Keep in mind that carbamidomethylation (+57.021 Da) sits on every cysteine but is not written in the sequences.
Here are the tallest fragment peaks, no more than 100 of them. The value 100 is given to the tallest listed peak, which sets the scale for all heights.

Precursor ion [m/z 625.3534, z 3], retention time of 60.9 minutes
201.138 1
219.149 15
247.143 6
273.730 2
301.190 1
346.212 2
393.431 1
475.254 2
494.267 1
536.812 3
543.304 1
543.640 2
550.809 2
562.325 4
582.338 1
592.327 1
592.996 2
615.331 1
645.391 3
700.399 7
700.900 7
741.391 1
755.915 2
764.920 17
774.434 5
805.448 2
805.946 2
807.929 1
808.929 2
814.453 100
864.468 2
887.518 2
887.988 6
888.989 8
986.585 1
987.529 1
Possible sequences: {"VFVEYIHVLENSLALK": "99%"}
Formula: C89H140N20O24
Theoretical neutral mass: 1873.0349 Da
Precursor mass error: +1.8 ppm
Share of listed intensity explained: 90%
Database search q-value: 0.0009
Protein's organism: Mus musculus
Order taken from the database: Y5-I6, N11-A14
Peak assignments: a2 219.149, b2 247.143, b3 346.212, b4 475.254, b8(2+) 494.267, y14(3+) 543.304, y14(3+) M+1 543.640, b9(2+) 550.809, y10(2+) 562.325, y15(3+) 592.327, b10(2+) 615.331, y6 645.391, y12(2+) 700.399, y12(2+) M+1 700.900, y13-H2O(2+) 755.915, y13(2+) 764.920, y7 774.434, y14-H2O(2+) 805.448, y14-NH3(2+) 805.946, b14(2+) 807.929, y14(2+) 814.453, b15(2+) 864.468, y8 887.518, y15(2+) 887.988, y9 986.585, b8 987.529

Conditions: The sample derives from Mus musculus. Conditions of this sample: genotype: humanized sickle cell disease (Townes); material: urinary exosomes. Enzyme used for proteolysis: trypsin. Instrument = LTQ Orbitrap; fragmentation = CID.